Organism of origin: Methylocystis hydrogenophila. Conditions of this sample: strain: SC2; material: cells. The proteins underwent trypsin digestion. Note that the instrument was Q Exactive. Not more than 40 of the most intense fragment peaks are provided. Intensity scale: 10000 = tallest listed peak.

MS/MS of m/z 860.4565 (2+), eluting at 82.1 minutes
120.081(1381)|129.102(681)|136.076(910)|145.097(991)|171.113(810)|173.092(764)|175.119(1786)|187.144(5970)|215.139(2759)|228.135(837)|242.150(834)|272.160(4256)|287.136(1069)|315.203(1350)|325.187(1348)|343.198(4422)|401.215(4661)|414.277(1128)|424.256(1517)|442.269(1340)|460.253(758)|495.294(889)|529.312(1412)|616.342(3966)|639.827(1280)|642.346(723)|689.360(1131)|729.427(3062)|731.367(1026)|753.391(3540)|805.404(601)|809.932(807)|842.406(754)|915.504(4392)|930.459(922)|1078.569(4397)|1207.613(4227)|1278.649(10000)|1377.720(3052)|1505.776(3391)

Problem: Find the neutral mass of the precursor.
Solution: Result 1718.898 Da; calc: (m/z − 1.00728) × 2.

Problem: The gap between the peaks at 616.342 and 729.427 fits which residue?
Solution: Gap of 113.085 observed, consistent with residue mass 113.084 for leucine or isoleucine (L/I).

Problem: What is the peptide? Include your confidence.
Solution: TLGAVAEYWLSKPER
Estimated confidence: confident
Also possible: nothing close

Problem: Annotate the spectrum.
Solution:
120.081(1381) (none)|129.102(681) (none)|136.076(910) (immonium Y)|145.097(991) (none)|171.113(810) (int. LG)|173.092(764) (none)|175.119(1786) (y(1))|187.144(5970) (a(2))|215.139(2759) (b(2))|228.135(837) (int. GAV)|242.150(834) (int. LGA)|272.160(4256) (b(3))|287.136(1069) (y(2)-NH3)|315.203(1350) (a(4))|325.187(1348) (b(4)-H2O)|343.198(4422) (b(4))|401.215(4661) (y(3))|414.277(1128) (none)|424.256(1517) (b(5)-H2O)|442.269(1340) (b(5))|460.253(758) (none)|495.294(889) (b(6)-H2O)|529.312(1412) (y(4))|616.342(3966) (y(5))|639.827(1280) (y(10)(2+))|642.346(723) (b(7))|689.360(1131) (y(11)(2+))|729.427(3062) (y(6))|731.367(1026) (none)|753.391(3540) (y(13)(2+))|805.404(601) (b(8))|809.932(807) (y(14)(2+))|842.406(754) (none)|915.504(4392) (y(7))|930.459(922) (none)|1078.569(4397) (y(8))|1207.613(4227) (y(9))|1278.649(10000) (y(10))|1377.720(3052) (y(11))|1505.776(3391) (y(13))

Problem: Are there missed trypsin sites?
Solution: None present.

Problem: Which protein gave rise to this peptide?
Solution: Class I poly(R)-hydroxyalkanoic acid synthase (phaC, A0A3G8M0J8, Methylocystis rosea), residues 134 to 148.

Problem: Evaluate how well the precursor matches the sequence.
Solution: Calculated m/z 860.4569 implies an error of -0.4 ppm.